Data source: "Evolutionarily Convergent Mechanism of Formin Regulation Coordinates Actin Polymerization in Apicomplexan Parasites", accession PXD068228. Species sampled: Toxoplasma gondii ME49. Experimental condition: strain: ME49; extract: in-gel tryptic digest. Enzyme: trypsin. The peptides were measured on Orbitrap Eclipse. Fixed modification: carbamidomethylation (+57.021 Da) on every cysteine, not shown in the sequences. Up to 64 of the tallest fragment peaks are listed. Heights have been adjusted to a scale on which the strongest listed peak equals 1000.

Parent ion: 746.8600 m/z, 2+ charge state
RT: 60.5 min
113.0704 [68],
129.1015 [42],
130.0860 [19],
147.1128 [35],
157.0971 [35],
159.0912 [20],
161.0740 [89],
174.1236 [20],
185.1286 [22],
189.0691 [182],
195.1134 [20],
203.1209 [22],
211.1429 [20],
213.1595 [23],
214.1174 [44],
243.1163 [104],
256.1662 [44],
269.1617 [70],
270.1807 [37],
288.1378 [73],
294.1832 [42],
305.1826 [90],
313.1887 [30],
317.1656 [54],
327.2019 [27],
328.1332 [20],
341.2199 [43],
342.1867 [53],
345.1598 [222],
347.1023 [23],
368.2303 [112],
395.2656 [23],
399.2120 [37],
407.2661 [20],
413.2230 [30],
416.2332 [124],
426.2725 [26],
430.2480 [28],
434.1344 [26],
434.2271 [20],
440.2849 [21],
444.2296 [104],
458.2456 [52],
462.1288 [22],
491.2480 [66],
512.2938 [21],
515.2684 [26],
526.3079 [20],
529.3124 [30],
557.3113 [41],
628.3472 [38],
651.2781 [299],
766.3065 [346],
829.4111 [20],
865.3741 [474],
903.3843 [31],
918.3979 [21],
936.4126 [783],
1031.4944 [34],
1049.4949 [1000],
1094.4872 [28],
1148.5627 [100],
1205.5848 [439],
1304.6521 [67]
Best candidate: GMVGVLAVDCGESAK
Estimated probability: 99%
Elemental formula: C61H105N17O22S2 | Calculated mass: 1491.7062 Da | Matched intensity: 82% | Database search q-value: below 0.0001 | Order not shown by the fragments: G1-M2, S13-A14
Peak identities:
129.1015 y1-H2O
130.0860 y1-NH3
147.1128 y1
157.0971 internal-VG
161.0740 a2
185.1286 internal-LA
189.0691 b2
213.1595 internal-VL
256.1662 internal-VGV
270.1807 internal-GVL
288.1378 b3
305.1826 y3
317.1656 a4
341.2199 internal-GVLA
345.1598 b4
347.1023 internal-CGE
416.2332 a5
434.1344 internal-CGES
434.2271 y4
444.2296 b5
462.1288 internal-DCGE
491.2480 y5
557.3113 b6
628.3472 b7
651.2781 y6
766.3065 y7
865.3741 y8
918.3979 y9-H2O
936.4126 y9
1031.4944 y10-H2O
1049.4949 y10
1148.5627 y11
1205.5848 y12
1304.6521 y13